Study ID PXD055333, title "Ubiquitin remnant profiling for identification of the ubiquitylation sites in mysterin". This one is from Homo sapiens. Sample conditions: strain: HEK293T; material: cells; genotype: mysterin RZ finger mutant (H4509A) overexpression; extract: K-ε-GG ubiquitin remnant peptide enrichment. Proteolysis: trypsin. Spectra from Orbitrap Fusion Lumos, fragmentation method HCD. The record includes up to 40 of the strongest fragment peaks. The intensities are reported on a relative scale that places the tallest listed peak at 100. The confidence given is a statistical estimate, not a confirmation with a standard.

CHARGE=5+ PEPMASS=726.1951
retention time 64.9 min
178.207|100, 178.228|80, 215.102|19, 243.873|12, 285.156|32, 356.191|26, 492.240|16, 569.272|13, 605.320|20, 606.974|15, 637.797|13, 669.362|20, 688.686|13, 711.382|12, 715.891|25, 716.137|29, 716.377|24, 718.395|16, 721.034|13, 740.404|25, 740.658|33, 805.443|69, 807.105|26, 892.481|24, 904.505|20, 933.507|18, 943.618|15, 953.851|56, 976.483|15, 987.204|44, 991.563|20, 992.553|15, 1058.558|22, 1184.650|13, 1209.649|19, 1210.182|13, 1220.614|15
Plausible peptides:
  VGQAVDVVGQAGKPK(gg)TITGFQTHTTPVLLAHGER 0.30
  VGQAVDVVGQAGK(gg)PKTITGFQTHTTPVLLAHGER 0.25
The fragments leave the site open.
Measured neutral mass: 3625.939 Da
Interpreted peaks (first sequence):
178.207|100 = ?, 178.228|80 = ?, 215.102|19 = ?, 243.873|12 = ?, 285.156|32 = b3, 356.191|26 = b4, 492.240|16 = ?, 569.272|13 = y5, 605.320|20 = b13(2+), 606.974|15 = ?, 637.797|13 = ?, 669.362|20 = b7, 688.686|13 = ?, 711.382|12 = ?, 715.891|25 = ?, 716.137|29 = ?, 716.377|24 = y13(2+), 718.395|16 = ?, 721.034|13 = ?, 740.404|25 = ?, 740.658|33 = ?, 805.443|69 = ?, 807.105|26 = ?, 892.481|24 = ?, 904.505|20 = ?, 933.507|18 = ?, 943.618|15 = ?, 953.851|56 = y26(3+), 976.483|15 = ?, 987.204|44 = ?, 991.563|20 = y9, 992.553|15 = ?, 1058.558|22 = ?, 1184.650|13 = ?, 1209.649|19 = b13, 1210.182|13 = ?, 1220.614|15 = ?